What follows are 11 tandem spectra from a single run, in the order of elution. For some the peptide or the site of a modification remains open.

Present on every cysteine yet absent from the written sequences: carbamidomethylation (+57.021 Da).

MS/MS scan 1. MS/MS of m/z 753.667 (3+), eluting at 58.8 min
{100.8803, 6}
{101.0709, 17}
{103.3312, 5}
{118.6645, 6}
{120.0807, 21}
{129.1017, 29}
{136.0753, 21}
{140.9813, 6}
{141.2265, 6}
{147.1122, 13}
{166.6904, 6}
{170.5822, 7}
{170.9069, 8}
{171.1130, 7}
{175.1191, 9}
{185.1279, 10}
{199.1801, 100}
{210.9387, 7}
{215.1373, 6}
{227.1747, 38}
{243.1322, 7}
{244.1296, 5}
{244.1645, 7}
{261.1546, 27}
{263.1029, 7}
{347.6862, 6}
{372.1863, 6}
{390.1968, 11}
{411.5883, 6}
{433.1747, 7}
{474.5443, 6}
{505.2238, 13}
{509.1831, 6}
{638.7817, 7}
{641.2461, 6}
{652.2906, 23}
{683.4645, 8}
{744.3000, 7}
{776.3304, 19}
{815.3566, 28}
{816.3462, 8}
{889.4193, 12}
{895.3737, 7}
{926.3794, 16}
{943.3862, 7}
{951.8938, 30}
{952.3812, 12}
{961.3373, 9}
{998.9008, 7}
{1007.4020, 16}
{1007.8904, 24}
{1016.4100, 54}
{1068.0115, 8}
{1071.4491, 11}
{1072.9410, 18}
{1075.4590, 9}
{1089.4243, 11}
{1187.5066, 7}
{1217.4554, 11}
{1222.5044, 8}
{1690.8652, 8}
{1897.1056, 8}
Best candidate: LLENSERDDDGAQYFDENK with an M+1 precursor
Match probability: 0.99
Annotated peaks: y1 +K (147.1122) | y2 +N (261.1546) | y3 +E (390.1968) | y4 +D (505.2238) | y5 +F (652.2906) | y6 +Y (815.3566) | y16 2+ (951.8938) | y17 2+ +E (1016.4100) | y18 2+ +L (1072.9410) | b2 +LL (227.1747) | b10 (1187.5066) | y1-H2O (129.1017) | y2-NH3 (244.1296) | y3-H2O (372.1863) | y7-NH3 (926.3794) | y17-H2O 2+ (1007.4020) | y17-NH3 2+ (1007.8904) | a2 (199.1801) | internal LE-CO (215.1373) | internal LE (243.1322) | internal FD (263.1029) | Q immonium (101.0709) | F immonium (120.0807) | Y immonium (136.0753)

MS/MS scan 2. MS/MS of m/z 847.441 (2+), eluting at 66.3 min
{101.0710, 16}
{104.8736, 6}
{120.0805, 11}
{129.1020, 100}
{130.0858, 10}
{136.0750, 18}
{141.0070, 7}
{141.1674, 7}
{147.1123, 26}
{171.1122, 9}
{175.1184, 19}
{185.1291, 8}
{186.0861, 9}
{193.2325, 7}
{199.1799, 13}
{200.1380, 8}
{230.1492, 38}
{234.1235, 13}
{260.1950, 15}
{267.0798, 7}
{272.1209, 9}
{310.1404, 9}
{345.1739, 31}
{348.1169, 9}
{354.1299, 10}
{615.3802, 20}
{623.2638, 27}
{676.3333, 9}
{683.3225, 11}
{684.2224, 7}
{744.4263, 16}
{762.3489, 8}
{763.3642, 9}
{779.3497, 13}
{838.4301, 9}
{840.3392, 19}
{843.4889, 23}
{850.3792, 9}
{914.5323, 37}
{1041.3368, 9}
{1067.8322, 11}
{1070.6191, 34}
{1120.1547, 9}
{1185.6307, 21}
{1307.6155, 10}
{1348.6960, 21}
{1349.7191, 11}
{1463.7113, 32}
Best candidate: TKDYDGVAVEAGQVLK with an M+1 precursor
Match probability: 0.90
Annotated peaks: y1 +K (147.1123) | y2 +L (260.1950) | y6 (615.3802) | y7 +E (744.4263) | y8 +V (843.4889) | y9 +A (914.5323) | y11 +GV (1070.6191) | y12 +D (1185.6307) | y13 +Y (1348.6960) | y14 +D (1463.7113) | b2 +TK (230.1492) | b3 +D (345.1739) | b5 +YD (623.2638) | b7 +GV (779.3497) | b8 +A (850.3792) | y1-H2O (129.1020) | y1-NH3 (130.0858) | precursor-NH3 2+ (838.4301) | internal VA (171.1122) | internal GQ (186.0861) | internal DGV (272.1209) | Q immonium (101.0710) | Y immonium (136.0750)

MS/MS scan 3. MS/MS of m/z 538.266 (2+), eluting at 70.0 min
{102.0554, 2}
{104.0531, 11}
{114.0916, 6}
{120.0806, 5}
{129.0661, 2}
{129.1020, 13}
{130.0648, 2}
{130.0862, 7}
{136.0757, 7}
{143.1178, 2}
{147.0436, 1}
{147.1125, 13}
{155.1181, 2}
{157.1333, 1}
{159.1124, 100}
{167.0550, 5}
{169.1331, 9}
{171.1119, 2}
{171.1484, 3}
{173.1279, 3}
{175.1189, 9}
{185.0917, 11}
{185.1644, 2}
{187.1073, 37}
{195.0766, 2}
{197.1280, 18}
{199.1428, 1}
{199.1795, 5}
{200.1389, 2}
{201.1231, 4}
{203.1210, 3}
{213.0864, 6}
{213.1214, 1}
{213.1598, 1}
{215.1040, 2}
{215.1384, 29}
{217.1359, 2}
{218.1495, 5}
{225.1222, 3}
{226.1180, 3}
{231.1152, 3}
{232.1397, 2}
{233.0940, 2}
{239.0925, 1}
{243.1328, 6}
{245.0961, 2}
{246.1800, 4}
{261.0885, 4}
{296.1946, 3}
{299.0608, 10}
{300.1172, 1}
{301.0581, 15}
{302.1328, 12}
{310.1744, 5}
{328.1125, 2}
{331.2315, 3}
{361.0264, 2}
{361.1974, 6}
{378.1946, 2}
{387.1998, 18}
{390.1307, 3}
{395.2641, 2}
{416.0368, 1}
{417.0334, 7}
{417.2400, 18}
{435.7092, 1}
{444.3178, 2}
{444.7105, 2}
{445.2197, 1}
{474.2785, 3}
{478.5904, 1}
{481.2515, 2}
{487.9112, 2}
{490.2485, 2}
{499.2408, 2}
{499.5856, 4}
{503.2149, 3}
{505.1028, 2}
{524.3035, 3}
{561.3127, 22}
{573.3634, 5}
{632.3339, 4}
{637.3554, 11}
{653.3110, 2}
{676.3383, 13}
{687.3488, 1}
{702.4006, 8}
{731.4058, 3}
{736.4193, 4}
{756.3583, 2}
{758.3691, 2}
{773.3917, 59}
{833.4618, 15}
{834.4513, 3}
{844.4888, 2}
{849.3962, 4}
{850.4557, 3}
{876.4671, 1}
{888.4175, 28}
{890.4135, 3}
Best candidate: SVDPDSLWR with an M+1 precursor
Match probability: 0.99
Annotated peaks: y1 +R (175.1189) | y2 +W (361.1974) | y3 +L (474.2785) | y4 +S (561.3127) | y5 +D (676.3383) | y6 +P (773.3917) | y6 2+ (387.1998) | y7 +D (888.4175) | y7 2+ (444.7105) | b2 +SV (187.1073) | b3 +D (302.1328) | y6-NH3 (756.3583) | y6-H2O 2+ (378.1946) | y7-H2O 2+ (435.7092) | a2 (159.1124) | internal SL-CO (173.1279) | internal DP-CO (185.0917) | internal SL (201.1231) | internal DP (213.0864) | internal VD (215.1040) | internal PDS (300.1172) | internal DPD (328.1125)

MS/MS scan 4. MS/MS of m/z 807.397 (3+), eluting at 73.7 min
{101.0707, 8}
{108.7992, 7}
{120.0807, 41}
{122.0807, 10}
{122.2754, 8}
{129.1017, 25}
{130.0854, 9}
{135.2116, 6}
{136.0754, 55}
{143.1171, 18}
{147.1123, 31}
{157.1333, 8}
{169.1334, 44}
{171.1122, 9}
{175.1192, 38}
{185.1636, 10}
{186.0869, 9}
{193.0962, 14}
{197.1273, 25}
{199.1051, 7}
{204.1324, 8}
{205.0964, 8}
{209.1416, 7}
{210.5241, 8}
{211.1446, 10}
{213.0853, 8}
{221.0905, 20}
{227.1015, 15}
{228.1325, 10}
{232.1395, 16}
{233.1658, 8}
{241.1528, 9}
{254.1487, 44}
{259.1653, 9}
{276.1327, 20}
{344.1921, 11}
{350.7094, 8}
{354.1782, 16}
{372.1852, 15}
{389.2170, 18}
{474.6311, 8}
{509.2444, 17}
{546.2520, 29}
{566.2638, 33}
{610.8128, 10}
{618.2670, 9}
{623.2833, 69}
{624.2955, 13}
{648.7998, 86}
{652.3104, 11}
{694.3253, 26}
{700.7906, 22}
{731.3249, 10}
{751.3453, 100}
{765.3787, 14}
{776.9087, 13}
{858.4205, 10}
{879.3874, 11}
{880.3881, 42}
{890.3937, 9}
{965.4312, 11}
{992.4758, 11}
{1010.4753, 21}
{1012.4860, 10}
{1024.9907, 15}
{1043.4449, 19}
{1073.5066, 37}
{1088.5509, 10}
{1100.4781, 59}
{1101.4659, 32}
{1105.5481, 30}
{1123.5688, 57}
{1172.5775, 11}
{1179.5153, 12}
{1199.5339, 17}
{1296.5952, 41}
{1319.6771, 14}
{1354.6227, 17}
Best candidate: GLGGSPPAQTSGIPVGYEGAGGGYGGR with an M+1 precursor
Match probability: 0.99
Annotated peaks: y1 +R (175.1192) | y2 +G (232.1395) | y5 +GYG (509.2444) | y6 +G (566.2638) | y7 +G (623.2833) | y8 +A (694.3253) | y9 +G (751.3453) | y10 +E (880.3881) | y11 +Y (1043.4449) | y12 +G (1100.4781) | y13 +V (1199.5339) | y14 +P (1296.5952) | y14 2+ (648.7998) | b2 +GL (171.1122) | b3 +G (228.1325) | b5 +GS (372.1852) | b9 (765.3787) | b12 +TSG (1010.4753) | b13 +I (1123.5688) | b15 +PV (1319.6771) | y26-H2O 2+ (1172.5775) | b5-H2O (354.1782) | b12-H2O (992.4758) | b13-H2O (1105.5481) | a2 (143.1171) | a5 (344.1921) | internal PV-CO (169.1334) | internal GAG (186.0869) | internal GY-CO (193.0962) | internal PV (197.1273) | internal IP (211.1446) | internal GY (221.0905) | internal PVG (254.1487) | internal PVGYE (546.2520) | Q immonium (101.0707) | Y immonium (136.0754)

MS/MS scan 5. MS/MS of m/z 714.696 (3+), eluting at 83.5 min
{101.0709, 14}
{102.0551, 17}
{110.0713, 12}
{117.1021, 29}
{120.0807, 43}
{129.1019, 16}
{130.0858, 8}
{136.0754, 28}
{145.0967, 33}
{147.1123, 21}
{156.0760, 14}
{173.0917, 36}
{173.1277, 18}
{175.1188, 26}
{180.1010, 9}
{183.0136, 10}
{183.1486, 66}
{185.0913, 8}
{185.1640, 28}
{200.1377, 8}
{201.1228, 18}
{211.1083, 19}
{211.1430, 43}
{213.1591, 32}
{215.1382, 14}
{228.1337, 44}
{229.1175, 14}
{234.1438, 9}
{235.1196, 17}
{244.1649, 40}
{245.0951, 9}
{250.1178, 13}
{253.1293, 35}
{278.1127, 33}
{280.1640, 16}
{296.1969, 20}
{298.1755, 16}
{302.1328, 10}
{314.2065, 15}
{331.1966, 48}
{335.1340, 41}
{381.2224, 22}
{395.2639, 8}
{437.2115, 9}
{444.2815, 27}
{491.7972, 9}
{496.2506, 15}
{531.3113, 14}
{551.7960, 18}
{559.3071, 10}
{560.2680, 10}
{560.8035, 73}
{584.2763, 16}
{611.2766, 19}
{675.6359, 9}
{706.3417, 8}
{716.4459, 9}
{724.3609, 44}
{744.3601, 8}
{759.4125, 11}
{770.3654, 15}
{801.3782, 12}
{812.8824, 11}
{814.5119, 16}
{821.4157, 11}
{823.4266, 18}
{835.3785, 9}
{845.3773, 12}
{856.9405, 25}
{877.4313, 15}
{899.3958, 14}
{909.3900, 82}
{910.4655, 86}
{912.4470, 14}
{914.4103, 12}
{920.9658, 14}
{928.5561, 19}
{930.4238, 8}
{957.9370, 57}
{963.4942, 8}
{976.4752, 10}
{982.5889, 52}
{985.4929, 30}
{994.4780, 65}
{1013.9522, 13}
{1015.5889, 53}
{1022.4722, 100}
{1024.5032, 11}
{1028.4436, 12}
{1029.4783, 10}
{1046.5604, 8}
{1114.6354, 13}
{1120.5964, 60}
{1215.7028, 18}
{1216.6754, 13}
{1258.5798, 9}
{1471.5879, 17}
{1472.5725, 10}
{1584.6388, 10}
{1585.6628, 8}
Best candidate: TAEQAESLGIPLSVLDDHPK plus a sodium ion in place of a proton (+21.982 Da), site not determined
Match probability: 0.90
Annotated peaks: y1 +K (147.1123) | y2 +P (244.1649) | y3 +H (381.2224) | y4 +D (496.2506) | y5 +D (611.2766) | y6 +L (724.3609) | y7 +V (823.4266) | y8 +S (910.4655) | y10 +PL (1120.5964) | y10 2+ (560.8035) | y16 2+ (856.9405) | y17 2+ +Q (920.9658) | y18 2+ +E (985.4929) | b2 +TA (173.0917) | b3 +E (302.1328) | b9 (909.3900) | b10 +I (1022.4722) | y1-H2O (129.1019) | y1-NH3 (130.0858) | y10-H2O 2+ (551.7960) | a2 (145.0967) | a10 (994.4780) | internal PLS-H2O (280.1640) | internal PLS (298.1755) | Q immonium (101.0709) | E immonium (102.0551) | H immonium (110.0713)

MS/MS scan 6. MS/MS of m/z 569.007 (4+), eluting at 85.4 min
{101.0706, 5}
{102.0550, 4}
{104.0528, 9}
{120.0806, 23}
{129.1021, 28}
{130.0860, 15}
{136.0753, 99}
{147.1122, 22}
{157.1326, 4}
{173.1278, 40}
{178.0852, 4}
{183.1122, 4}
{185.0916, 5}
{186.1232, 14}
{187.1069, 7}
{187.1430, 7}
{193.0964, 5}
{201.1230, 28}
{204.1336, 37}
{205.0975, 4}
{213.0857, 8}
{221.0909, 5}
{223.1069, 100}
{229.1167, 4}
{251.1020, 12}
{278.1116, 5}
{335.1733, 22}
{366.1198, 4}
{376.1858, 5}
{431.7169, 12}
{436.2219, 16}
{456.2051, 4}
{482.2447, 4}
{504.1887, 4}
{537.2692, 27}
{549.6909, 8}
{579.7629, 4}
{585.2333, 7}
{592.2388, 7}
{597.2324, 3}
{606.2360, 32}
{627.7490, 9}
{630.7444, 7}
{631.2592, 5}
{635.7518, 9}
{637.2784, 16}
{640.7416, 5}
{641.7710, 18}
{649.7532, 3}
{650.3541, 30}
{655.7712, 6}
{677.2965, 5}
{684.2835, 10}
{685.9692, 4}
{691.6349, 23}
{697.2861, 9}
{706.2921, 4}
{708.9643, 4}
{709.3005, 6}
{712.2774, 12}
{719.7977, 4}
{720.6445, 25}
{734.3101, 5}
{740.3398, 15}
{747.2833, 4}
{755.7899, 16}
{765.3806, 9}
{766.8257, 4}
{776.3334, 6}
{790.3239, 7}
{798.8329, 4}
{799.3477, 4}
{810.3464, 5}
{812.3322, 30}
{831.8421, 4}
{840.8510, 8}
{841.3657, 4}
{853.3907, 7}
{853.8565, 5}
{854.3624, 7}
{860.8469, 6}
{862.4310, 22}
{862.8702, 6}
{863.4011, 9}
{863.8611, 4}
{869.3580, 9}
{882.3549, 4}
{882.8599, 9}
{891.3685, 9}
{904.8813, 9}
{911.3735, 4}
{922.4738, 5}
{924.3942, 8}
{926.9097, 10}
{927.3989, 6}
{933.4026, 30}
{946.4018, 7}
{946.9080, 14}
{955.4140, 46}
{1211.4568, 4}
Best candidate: ISYGGAQEYFGVTPDITTMGK with a calcium ion in place of two protons (+37.947 Da) (unlocalised)
Match probability: 0.90
Annotated peaks: y1 +K (147.1122) | y2 +G (204.1336) | y3 +M (335.1733) | y4 +T (436.2219) | y5 +T (537.2692) | y6 +I (650.3541) | y7 +D (765.3806) | y8 +P (862.4310) | y8 2+ (431.7169) | y9 2+ +T (482.2447) | y15 2+ (862.8702) | y17 2+ +GA (926.9097) | y18 2+ +G (955.4140) | b2 +IS (201.1230) | b11 (1211.4568) | y1-H2O (129.1021) | y1-NH3 (130.0860) | y2-H2O (186.1232) | y2-NH3 (187.1069) | y14-NH3 2+ (790.3239) | y15-NH3 2+ (854.3624) | y18-H2O 2+ (946.4018) | y18-NH3 2+ (946.9080) | b2-H2O (183.1122) | a2 (173.1278) | internal PD-CO (185.0916) | internal YG-CO (193.0964) | internal FG (205.0975) | internal PD (213.0857) | internal YG (221.0909) | internal SY-CO (223.1069) | internal DI (229.1167) | internal SY (251.1020) | internal YGG (278.1116) | Q immonium (101.0706) | M immonium (104.0528) | F immonium (120.0806) | Y immonium (136.0753)

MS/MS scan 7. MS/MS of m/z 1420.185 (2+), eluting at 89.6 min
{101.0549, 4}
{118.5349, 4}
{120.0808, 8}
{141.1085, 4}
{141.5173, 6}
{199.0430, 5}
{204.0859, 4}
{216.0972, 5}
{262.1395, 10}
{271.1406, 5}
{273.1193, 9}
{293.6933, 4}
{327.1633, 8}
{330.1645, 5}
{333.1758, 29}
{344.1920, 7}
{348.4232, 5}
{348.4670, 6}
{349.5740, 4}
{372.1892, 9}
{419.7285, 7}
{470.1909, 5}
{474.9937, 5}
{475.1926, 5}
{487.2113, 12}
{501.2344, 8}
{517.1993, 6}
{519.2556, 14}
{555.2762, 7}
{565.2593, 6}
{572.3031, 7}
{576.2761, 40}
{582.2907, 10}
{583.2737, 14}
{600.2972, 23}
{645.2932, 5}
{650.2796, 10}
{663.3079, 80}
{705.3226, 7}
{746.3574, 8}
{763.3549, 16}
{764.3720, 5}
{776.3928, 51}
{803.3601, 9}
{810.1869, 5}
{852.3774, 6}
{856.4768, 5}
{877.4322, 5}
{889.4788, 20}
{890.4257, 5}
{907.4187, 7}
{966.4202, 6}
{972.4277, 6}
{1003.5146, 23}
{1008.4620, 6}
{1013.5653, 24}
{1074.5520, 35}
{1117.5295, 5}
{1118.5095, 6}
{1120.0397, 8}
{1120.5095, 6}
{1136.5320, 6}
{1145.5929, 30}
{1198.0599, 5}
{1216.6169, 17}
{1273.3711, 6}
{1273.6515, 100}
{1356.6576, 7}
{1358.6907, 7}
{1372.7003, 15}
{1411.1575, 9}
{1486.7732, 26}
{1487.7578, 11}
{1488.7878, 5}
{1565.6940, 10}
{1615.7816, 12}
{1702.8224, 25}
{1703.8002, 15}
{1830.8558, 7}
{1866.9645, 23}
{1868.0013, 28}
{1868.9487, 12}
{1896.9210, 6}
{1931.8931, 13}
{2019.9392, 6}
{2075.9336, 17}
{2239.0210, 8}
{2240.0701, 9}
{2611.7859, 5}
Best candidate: LDTNGVYGSTQSENVGAAANILSGWADK with an M+1 precursor
Match probability: 0.99
Annotated peaks: y2 +DK (262.1395) | y3 +A (333.1758) | y4 +W (519.2556) | y5 +G (576.2761) | y6 +S (663.3079) | y7 +L (776.3928) | y8 +I (889.4788) | y9 +N (1003.5146) | y10 +A (1074.5520) | y11 +A (1145.5929) | y12 +A (1216.6169) | y13 +G (1273.6515) | y14 +V (1372.7003) | y15 +N (1486.7732) | y16 +E (1615.7816) | y17 +S (1702.8224) | y22 (2239.0210) | y22 2+ (1120.0397) | y24 2+ +GV (1198.0599) | b3 +LDT (330.1645) | b5 +NG (501.2344) | b6 +V (600.2972) | b7 +Y (763.3549) | b9 +GS (907.4187) | b10 +T (1008.4620) | b11 +Q (1136.5320) | b15 (1565.6940) | y6-H2O (645.2932) | b6-H2O (582.2907) | b6-NH3 (583.2737) | b8-NH3 (803.3601) | b11-H2O (1118.5095) | b20-H2O (1931.8931) | a6 (572.3031) | precursor-NH3 2+ (1411.1575) | internal TN (216.0972) | internal NGV (271.1406) | internal TNG (273.1193) | internal TNGV (372.1892)

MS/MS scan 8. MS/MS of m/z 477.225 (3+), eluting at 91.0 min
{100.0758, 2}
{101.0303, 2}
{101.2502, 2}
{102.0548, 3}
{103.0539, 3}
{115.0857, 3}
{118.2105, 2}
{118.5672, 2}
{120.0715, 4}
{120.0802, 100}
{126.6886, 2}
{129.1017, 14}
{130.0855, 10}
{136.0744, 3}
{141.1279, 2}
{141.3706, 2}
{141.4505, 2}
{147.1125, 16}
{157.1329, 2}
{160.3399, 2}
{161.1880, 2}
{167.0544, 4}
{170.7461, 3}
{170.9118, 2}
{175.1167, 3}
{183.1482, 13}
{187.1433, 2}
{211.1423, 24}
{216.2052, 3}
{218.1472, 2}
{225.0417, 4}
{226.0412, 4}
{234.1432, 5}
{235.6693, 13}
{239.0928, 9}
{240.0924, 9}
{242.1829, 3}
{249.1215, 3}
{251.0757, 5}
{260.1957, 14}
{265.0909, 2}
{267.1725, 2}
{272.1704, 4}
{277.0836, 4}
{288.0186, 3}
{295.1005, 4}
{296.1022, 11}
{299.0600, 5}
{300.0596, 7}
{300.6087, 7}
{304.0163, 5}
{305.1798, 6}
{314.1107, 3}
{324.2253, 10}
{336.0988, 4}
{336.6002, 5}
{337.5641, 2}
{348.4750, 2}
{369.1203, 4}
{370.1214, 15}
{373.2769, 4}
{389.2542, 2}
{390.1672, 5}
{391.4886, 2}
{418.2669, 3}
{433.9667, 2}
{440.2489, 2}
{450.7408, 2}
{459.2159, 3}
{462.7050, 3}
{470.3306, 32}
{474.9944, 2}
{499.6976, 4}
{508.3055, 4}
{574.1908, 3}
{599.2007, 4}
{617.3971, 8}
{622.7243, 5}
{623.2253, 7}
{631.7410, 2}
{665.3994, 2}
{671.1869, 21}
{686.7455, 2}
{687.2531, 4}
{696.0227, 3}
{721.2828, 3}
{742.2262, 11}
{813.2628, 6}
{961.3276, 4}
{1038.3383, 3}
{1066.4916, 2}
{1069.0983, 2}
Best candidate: M(+15.99)ELIDAAFPLLK with an iron(III) ion in place of three protons (+52.911 Da); the site is not settled
Match probability: 0.90
Annotated peaks: y1 +K (147.1125) | y2 +L (260.1957) | y3 +L (373.2769) | y3 2+ (187.1433) | y4 +P (470.3306) | y4 2+ (235.6693) | y5 +F (617.3971) | b2 +M(+15.99)E (277.0836) | b3 +L (390.1672) | b5 +ID(+52.91) (671.1869) | b6 +A (742.2262) | b7 +A (813.2628) | y1-H2O (129.1017) | y1-NH3 (130.0855) | y2-H2O (242.1829) | internal PL-CO (183.1482) | internal PL (211.1423) | internal PLL (324.2253) | E immonium (102.0548) | F immonium (120.0802)

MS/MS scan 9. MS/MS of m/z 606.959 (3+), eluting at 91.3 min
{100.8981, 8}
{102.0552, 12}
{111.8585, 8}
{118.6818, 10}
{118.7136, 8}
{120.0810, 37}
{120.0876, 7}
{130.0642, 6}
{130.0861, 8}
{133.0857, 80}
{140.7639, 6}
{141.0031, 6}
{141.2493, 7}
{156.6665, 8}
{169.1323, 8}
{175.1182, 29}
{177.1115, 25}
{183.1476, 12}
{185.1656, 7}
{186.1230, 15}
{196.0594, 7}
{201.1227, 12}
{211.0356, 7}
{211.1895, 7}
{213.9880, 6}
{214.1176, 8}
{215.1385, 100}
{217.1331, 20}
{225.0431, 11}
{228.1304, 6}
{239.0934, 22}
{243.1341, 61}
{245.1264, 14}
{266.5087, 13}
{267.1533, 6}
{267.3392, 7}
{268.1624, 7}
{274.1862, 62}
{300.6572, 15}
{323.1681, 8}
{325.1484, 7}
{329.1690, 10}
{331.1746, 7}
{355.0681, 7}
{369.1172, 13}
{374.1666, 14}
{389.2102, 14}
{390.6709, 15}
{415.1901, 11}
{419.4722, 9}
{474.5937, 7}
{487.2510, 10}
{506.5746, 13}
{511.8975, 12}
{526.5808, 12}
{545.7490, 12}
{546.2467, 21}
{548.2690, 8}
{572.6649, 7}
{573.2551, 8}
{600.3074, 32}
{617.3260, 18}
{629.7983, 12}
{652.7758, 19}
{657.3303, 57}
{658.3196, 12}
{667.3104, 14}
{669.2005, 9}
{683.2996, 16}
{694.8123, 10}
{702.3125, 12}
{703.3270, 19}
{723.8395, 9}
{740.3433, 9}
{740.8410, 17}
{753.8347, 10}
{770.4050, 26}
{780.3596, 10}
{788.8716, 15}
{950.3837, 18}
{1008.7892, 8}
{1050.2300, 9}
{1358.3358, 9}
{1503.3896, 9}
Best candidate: IEPFELPAVLGPNDVR with an iron(III) ion in place of three protons (+52.911 Da); the site is not settled
Match probability: 0.90
Annotated peaks: y1 +R (175.1182) | y2 +V (274.1862) | y3 +D (389.2102) | y5 +PN (600.3074) | y5 2+ (300.6572) | y6 +G (657.3303) | y6 2+ (329.1690) | y7 +L (770.4050) | y13 2+ (740.3433) | y14 2+ +P (788.8716) | b2 +IE (243.1341) | b4 +PF (487.2510) | b5 +E(+52.91) (669.2005) | b8 +LPA (950.3837) | y14-NH3 2+ (780.3596) | a2 (215.1385) | internal PAV (268.1624) | internal EPF (374.1666) | E immonium (102.0552) | F immonium (120.0810)

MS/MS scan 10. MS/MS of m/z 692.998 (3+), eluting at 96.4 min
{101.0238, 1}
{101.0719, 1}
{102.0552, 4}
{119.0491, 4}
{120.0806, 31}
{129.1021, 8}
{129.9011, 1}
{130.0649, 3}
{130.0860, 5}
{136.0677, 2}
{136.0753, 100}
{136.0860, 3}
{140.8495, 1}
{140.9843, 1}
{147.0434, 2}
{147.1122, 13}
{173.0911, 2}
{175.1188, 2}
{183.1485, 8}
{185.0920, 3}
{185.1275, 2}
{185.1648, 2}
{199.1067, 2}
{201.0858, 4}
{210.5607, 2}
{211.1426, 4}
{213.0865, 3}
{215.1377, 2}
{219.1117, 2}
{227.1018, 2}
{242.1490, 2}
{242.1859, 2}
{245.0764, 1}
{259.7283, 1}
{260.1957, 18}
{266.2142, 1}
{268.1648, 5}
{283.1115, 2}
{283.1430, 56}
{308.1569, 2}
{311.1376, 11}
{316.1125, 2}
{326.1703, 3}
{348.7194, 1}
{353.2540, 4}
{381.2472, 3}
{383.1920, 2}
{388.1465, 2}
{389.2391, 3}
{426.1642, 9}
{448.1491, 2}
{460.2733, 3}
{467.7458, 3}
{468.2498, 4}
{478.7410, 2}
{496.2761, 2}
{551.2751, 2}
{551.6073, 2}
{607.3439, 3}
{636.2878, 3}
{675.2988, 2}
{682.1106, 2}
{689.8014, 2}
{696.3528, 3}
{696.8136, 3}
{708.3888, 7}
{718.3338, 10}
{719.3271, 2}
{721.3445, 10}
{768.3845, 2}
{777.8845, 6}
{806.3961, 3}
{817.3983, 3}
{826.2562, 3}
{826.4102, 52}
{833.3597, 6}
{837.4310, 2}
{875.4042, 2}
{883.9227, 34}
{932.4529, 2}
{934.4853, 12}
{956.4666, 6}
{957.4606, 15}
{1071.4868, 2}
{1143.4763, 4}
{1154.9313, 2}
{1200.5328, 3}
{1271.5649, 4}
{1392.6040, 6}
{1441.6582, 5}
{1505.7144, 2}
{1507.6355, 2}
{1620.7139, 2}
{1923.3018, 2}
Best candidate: YFDPLGLAEDPETFAELK with a sodium ion in place of a proton (+21.982 Da) (unlocalised)
Match probability: 0.90
Annotated peaks: y1 +K (147.1122) | y2 +L (260.1957) | y3 +E (389.2391) | y4 +A (460.2733) | y5 +F (607.3439) | y6 +T (708.3888) | y7 +E (837.4310) | y8 +P (934.4853) | y8 2+ (467.7458) | y9 +D(+21.98) (1071.4868) | y10 +E (1200.5328) | y11 +A (1271.5649) | y11 2+ (636.2878) | y13 2+ +GL (721.3445) | y14 2+ +L (777.8845) | y15 2+ +P (826.4102) | y15 3+ (551.2751) | y16 2+ +D (883.9227) | y17 2+ +F (957.4606) | b2 +YF (311.1376) | b3 +D (426.1642) | b7 (806.3961) | y1-H2O (129.1021) | y1-NH3 (130.0860) | y2-H2O (242.1859) | y15-H2O 2+ (817.3983) | y16-NH3 2+ (875.4042) | a2 (283.1430) | internal AE-CO (173.0911) | internal PL-CO (183.1485) | internal DP-CO (185.0920) | internal LA (185.1275) | internal PE-CO (199.1067) | internal AE (201.0858) | internal PL (211.1426) | internal DP (213.0865) | internal FA (219.1117) | internal PE (227.1018) | internal GLA (242.1490) | internal PLG (268.1648) | internal DPL (326.1703) | internal PLGL (381.2472) | internal DPLG (383.1920) | internal PETFAE (675.2988) | E immonium (102.0552) | F immonium (120.0806) | Y immonium (136.0753) | y15 3+ iso1 (551.6073)

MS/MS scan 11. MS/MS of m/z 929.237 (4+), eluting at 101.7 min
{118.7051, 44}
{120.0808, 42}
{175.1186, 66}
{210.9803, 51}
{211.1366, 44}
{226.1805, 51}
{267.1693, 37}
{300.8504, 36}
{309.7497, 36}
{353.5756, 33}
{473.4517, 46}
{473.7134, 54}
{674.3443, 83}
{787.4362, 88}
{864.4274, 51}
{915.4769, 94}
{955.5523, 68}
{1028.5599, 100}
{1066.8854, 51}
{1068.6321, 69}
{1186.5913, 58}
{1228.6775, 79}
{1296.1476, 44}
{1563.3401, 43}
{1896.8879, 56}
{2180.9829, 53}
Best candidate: STTCLQIALAIKDEVEDLEANGITVIQIDEAALR with an M+1 precursor
Match probability: 0.40
Lower-ranked matches: STTCLQIALAIKDEVEDLEAN(+0.98)GITVIQIDEAALR (0.20)
Annotated peaks (first sequence): y1 +R (175.1186) | y6 (674.3443) | y7 +I (787.4362) | y8 +Q (915.4769) | y9 +I (1028.5599) | y11 +TV (1228.6775) | b22 2+ (1186.5913)

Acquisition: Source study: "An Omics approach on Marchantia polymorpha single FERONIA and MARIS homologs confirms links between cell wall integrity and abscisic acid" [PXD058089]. Sampled organism(s): Marchantia polymorpha. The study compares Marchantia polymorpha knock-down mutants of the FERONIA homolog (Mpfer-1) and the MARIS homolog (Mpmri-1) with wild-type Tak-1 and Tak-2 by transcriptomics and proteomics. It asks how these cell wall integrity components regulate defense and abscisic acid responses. Sample details: run type: fraction series; material: thallus with rhizoids; pooled conditions: Tak-1, Tak-2, Mpfer-1, Mpmri-1; extract: strong cation exchange fractionation; fraction: SCX fraction 6. For digestion, trypsin was used. Note that the data were acquired on Q Exactive Plus with HCD fragmentation.